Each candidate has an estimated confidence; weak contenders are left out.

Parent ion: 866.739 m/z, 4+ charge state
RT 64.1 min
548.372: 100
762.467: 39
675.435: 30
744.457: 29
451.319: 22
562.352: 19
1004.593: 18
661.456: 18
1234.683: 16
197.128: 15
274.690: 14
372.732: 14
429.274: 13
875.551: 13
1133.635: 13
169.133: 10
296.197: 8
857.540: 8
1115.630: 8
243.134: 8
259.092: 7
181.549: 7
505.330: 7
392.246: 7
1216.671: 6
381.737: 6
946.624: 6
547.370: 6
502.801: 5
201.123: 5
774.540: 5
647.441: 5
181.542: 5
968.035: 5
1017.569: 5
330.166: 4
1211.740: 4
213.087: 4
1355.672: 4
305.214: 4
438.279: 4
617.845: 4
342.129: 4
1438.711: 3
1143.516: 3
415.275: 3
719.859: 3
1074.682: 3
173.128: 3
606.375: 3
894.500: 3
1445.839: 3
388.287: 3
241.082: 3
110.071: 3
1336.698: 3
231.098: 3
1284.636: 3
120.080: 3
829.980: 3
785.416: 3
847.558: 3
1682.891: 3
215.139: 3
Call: (+304.21)-SLGLSLEETPVVFENVSFHQATILPK(+304.21)
Probability correct: 99%
Modified residues: a TMTpro tag on the N-terminus and a TMTpro tag on K26
Monoisotopic mass: 3462.9260 Da
Explained intensity: 84%
Bonds covered: 21 of 25
Source protein: Fatty acid synthase (Fasn, P19096)
Residues: 902-927
Measured neutral mass: 3462.927 Da
Residues whose order the peaks leave open: P10-V11, N15-V16, S17-F18, A21-T22
Peak annotations:
mz,ion
110.071,H immonium
120.080,F immonium
169.133,int. PV-CO
173.128,int. LS-CO
197.128,int. PV
201.123,int. LS
213.087,int. ET-H2O
215.139,int. TI
231.098,int. ET
241.082,int. EE-H2O
243.134,int. LE
259.092,int. EE
274.690,y2 2+
296.197,int. PVV
305.214,cleaved tag
330.166,int. SLE
392.246,b1
451.319,y1
505.330,b2
548.372,y2
562.352,b3
606.375,y8 2+
647.441,a4
661.456,y3
675.435,b4
744.457,b5-H2O
762.467,b5
774.540,y4
829.980,y12 2+
847.558,a6
857.540,b6-H2O
875.551,b6
894.500,y13 2+
946.624,y6
968.035,y14 2+
1004.593,b7
1017.569,y15 2+
1074.682,y7
1115.630,y17 2+
1133.635,b8
1211.740,y8
1216.671,b9-H2O
1234.683,b9
1336.698,b22-H2O 2+
1445.839,y10

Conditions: The biological material was derived from Mus musculus. The study compares seven quantitative proteomics strategies (label-free DDA, BoxCar, DIA, and several TMTpro methods including MS2, SPS-MS3, real-time search and complementary ion quantification) on cerebellum from wild type and Fmr1 knockout mice, a model of Fragile X Syndrome. Four biological replicates per genotype, each pooled from three mice, were prepared. In TMT runs all samples of both genotypes are multiplexed in one run. Sample details: material: cerebellum; tmt mix: wild type and Fmr1 knockout. Digestion was done with trypsin. Peptides were fragmented with HCD and the spectra were recorded on Orbitrap Eclipse.